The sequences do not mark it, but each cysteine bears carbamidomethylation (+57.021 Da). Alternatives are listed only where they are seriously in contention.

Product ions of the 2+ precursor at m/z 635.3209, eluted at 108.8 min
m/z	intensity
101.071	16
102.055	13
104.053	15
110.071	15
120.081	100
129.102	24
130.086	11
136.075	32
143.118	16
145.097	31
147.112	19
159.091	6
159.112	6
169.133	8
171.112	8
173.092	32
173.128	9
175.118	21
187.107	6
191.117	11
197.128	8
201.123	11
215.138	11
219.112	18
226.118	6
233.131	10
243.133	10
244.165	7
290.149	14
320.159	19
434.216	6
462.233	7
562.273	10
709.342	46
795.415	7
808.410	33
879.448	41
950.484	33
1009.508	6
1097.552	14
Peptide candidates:
#1 TAFAAVFQQMR (firm, 99%)
Backbone bonds with an ion: 8 of 10
Protein match: Tripartite motif containing 25 (LOC115588165, A0A671TF13)
Location: 239-249
Protein's organism: Sparus aurata
Labelled peaks: 101.071 [immonium Q], 104.053 [immonium M], 120.081 [immonium F], 143.118 [internal AV-CO], 145.097 [a2], 171.112 [internal AV], 173.092 [b2], 175.118 [y1], 191.117 [internal AF-CO], 219.112 [internal AF], 290.149 [internal AFA], 320.159 [b3], 434.216 [y3], 462.233 [b5], 562.273 [y4], 709.342 [y5], 808.410 [y6], 879.448 [y7], 950.484 [y8], 1097.552 [y9]

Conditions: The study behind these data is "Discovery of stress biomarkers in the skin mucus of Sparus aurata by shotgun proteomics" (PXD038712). Source species: Sparus aurata. Digested with trypsin. Spectra from Q Exactive.